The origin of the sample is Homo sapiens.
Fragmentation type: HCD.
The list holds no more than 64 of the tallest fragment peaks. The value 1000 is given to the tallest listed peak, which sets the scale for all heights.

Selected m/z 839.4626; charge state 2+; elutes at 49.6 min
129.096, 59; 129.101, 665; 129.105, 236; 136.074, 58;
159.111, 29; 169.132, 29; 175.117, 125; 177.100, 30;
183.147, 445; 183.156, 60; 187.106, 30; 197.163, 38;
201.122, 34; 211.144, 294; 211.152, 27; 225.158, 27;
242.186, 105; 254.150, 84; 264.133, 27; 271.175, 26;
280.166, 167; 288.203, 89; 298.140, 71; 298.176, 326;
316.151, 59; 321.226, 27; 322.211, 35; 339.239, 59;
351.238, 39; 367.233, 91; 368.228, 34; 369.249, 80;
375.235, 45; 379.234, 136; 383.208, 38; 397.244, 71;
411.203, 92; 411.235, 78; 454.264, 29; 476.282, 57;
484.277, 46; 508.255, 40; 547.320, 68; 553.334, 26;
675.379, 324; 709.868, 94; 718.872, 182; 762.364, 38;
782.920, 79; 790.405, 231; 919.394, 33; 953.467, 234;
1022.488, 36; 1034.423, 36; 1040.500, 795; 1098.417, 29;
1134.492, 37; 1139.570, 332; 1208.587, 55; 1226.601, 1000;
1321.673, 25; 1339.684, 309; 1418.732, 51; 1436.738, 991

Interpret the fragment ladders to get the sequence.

A precursor at m/z 839.4626 with charge 2+ means a neutral mass of 1676.911 Da.

y series (read from the C-terminus; start 19.018, water plus a proton):
y1 175.117: +156.099 = R
y2 288.203: +113.086 = L/I
y3 375.235: +87.032 = S
y4 476.282: +101.047 = T
y5 547.320: +71.038 = A
y6 675.379: +128.059 = Q
y7 790.405: +115.026 = D
y8 953.467: +163.062 = Y
y9 1040.500: +87.033 = S
y10 1139.570: +99.070 = V
y11 1226.601: +87.031 = S
y12 1339.684: +113.083 = L/I
y13 1436.738: +97.054 = P
Beyond the last y ion, up to the whole peptide (MH+): 241.18 = a gap that fits K + L/I (order open)

b ladder, read from the N-terminal end, beginning with a proton (1.007):
b2 242.186: +241.179 = a gap that fits K + L/I (order open)
b3 339.239: +97.053 = P

Putting the steps together: (241.179 Da)PLSVSYDQATSLR. This is not a full sequence. L is written for L/I.

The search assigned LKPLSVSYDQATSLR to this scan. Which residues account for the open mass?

LK weighs 241.179, for the gap of 241.179.
Its calculated mass is 1676.910 Da, and the precursor gives 1676.911.

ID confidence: almost certain, 99%
Peak assignments: 175.117 [y1+] | 288.203 [y2+] | 375.235 [y3+] | 476.282 [y4+] | 547.320 [y5+] | 675.379 [y6+] | 790.405 [y7+] | 953.467 [y8+] | 1040.500 [y9+] | 1139.570 [y10+] | 1226.601 [y11+] | 1339.684 [y12+] | 1436.738 [y13+] | 718.872 [y13++] | 782.920 [y14++] | 242.186 [b2+] | 339.239 [b3+] | 271.175 [y2-NH3+] | 1022.488 [y9-H2O+] | 1208.587 [y11-H2O+] | 1321.673 [y12-H2O+] | 1418.732 [y13-H2O+] | 709.868 [y13-H2O++] | 225.158 [b2-NH3+] | 321.226 [b3-H2O+] | 322.211 [b3-NH3+] | 159.111 [internal-SV-CO] | 183.147 [internal-PL-CO] | 187.106 [internal-SV] | 201.122 [internal-LS] | 211.144 [internal-PL] | 280.166 [internal-PLS-H2O] | 298.176 [internal-PLS] | 397.244 [internal-PLSV] | 484.277 [internal-PLSVS] | 136.074 [imm Y]